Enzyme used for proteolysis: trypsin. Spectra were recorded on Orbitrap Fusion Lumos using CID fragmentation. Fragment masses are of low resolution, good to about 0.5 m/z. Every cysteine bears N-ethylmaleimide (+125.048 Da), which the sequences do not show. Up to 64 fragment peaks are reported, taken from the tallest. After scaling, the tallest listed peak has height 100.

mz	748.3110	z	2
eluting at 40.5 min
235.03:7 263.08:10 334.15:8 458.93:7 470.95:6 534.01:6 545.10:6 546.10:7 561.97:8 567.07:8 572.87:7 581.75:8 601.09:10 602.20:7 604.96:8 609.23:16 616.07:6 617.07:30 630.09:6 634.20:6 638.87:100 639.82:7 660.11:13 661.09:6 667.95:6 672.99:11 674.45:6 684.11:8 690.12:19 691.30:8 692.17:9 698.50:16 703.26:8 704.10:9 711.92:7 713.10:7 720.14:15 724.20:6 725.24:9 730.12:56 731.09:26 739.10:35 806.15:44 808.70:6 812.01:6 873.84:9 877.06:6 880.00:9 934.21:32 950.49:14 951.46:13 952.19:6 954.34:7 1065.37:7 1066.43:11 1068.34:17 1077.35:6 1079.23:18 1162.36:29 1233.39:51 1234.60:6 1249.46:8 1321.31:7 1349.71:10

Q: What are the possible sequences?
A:
1. VYACQGGSCAMR [99%]

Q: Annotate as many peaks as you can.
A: 604.96 (y4); 692.17 (y5); 806.15 (y7); 934.21 (y8); 1162.36 (y9); 581.75 (y9²⁺); 1233.39 (y10); 617.07 (y10²⁺); 263.08 (b2); 334.15 (b3); 561.97 (b4); 690.12 (b5); 1321.31 (b11); 545.10 (b4-NH3); 672.99 (b5-NH3); 730.12 (b6-NH3); 235.03 (a2); 534.01 (a4); 739.10 (prec-H2O²⁺); 691.30 (b5+i); 731.09 (b6-NH3+i)

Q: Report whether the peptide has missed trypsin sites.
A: The peptide contains none.

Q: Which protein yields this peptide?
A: Calcium-activated chloride channel regulator 4A (Clca4a, Q6Q473), residues 198 to 209.

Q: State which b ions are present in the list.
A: b2, b3, b4, b5 and b11.